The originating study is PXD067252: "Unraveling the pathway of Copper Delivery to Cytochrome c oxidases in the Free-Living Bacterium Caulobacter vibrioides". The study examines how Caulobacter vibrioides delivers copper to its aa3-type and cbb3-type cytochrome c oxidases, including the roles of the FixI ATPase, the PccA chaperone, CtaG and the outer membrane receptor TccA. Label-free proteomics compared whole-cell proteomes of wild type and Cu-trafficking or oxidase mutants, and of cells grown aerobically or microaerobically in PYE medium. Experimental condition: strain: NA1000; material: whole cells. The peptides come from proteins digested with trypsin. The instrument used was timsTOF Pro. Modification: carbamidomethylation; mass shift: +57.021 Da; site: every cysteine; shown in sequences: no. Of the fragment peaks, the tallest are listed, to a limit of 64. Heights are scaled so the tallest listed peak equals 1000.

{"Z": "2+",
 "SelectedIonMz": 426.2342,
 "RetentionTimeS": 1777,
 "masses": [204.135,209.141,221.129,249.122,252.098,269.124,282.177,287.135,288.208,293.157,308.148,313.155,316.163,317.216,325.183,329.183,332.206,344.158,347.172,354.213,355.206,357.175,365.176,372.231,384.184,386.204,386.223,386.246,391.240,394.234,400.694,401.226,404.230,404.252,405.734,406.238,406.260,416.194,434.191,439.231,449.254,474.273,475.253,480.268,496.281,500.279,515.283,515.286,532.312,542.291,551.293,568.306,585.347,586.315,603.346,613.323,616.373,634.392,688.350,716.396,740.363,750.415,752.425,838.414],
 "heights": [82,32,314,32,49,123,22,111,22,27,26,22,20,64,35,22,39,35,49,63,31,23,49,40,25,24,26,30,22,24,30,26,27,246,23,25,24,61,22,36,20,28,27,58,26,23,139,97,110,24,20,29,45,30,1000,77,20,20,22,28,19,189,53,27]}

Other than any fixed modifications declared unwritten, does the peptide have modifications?
Negative.

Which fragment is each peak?
204.14 -> y2+ +GK, 317.22 -> y3+ +L, 404.25 -> y4+ +S, 532.31 -> y5+ +Q, 603.35 -> y6+ +A, 750.42 -> y7+ +F, 249.12 -> b2+ +TF, 386.25 -> y4-H2O+, 515.28 -> y5-NH3+, 586.32 -> y6-NH3+, 221.13 -> a2+, 269.12 -> internal-AQS-H2O, 287.14 -> internal-AQS, 329.18 -> internal-QSL, 347.17 -> internal-FAQ, 386.20 -> internal-QSLG

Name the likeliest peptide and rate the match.
TFAQSLGK (confidence 0.99)

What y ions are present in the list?
y2, y3, y4, y5, y6 and y7.